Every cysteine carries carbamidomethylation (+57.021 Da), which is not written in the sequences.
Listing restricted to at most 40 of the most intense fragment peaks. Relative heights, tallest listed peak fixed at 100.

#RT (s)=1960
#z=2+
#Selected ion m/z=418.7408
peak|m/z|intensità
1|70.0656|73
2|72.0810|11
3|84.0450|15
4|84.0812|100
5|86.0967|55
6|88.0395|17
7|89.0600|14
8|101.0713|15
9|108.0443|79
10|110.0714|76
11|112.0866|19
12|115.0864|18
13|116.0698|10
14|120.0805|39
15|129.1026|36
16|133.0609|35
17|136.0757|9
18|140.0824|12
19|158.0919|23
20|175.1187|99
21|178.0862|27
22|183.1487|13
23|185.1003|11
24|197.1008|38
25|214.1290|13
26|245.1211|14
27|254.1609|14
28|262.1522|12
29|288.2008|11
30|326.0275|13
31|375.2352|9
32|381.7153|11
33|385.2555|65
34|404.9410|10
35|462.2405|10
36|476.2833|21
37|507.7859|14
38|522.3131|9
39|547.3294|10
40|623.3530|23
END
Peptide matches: {"GRFTISR": 0.95}
PTMs: none | Chemical formula: C36H61N13O10 | Error: +0.7 ppm | Intensity explained: 35% | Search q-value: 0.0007 | Measured neutral mass: 835.467 Da | Residues whose order the peaks leave open: G1-R2
Fragment assignments:
86.0967  imm(L/I)
112.0866  imm(R-17)
120.0805  imm(F)
158.0919  y1-17
175.1187  y1
197.1008  b2-17
214.1290  b2
245.1211  y2-17
262.1522  y2
375.2352  y3
381.7153  y6-17^2
462.2405  b4
476.2833  y4
623.3530  y5

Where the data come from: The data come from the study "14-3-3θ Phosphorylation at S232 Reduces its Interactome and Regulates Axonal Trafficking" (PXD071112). The sample was obtained from Mus musculus. The study asks how phosphorylation of 14-3-3θ at S232 changes its protein interactome in mouse brain. It uses affinity purification-mass spectrometry of 14-3-3θ from cortex of Emx1-Cre conditional knock-in mice carrying the non-phosphorylatable S232A or the phosphomimetic S232D mutation, compared with Cre controls. Samples were run in two batches: males in the first and females in the second. The sample: material: cerebral cortex; genotype: 14-3-3θ S232D knock-in; sex: male; time: 3 months of age; extract: anti-14-3-3θ immunoprecipitation. Digestion was done with trypsin. Instrument used: LTQ Orbitrap Velos. Fragmentation used: HCD.